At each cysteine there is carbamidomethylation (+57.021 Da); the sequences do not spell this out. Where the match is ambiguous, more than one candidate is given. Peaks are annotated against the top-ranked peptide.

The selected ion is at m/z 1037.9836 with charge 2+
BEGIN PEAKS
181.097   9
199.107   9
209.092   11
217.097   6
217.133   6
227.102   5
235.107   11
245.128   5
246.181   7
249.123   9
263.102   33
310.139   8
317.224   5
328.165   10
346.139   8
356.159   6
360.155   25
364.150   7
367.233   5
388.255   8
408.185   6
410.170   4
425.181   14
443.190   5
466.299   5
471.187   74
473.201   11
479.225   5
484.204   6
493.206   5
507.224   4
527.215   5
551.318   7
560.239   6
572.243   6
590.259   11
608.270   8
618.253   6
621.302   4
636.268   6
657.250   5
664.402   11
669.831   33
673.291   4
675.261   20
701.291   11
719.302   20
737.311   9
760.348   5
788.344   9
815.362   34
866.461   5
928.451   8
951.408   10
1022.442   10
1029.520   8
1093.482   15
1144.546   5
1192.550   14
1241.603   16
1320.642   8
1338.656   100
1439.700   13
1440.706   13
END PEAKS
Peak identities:
246.181: y2
388.255: y4
551.318: y5
664.402: y6
866.461: y8
1029.520: y9
1144.546: y10
1241.603: y11
621.302: y11²⁺
1338.656: y12
669.831: y12²⁺
1439.700: y13
227.102: b2
636.268: b5
737.311: b6
1320.642: y12-H2O
209.092: b2-H2O
356.159: b3-H2O
471.187: b4-H2O
618.253: b5-H2O
719.302: b6-H2O
199.107: a2
608.270: a5
217.133: internal PF-CO
235.107: internal YA
245.128: internal PF
249.123: internal FT
263.102: internal FD
310.139: internal PPD
346.139: internal DFT-H2O
360.155: internal PFD
364.150: internal DFT
410.170: internal FDF
473.201: internal PPDY
507.224: internal PFDF
675.261: internal PPDYSD
1440.706: y13 13C
Proposed peptide: EPFDFTPPDYSDLYAAVK (high)
Modified residues: none; Formula: C98H135N19O31; Error: -2.2 ppm; Bond coverage: 11 of 17; Source protein: Polyribonucleotide nucleotidyltransferase (pnp, Q5LN23); Residues: 235-252; Order not fixed by the main ion series: E1-P2, F3-F5, S11-D12, V17-K18

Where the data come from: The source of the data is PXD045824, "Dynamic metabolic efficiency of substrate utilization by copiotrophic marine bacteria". The study's record names Alteromonas macleodii and Ruegeria pomeroyi DSS-3. Sample details: strain: DSS-3; material: cells; medium: acetate. Digestion was done with trypsin. Measured on Orbitrap Fusion.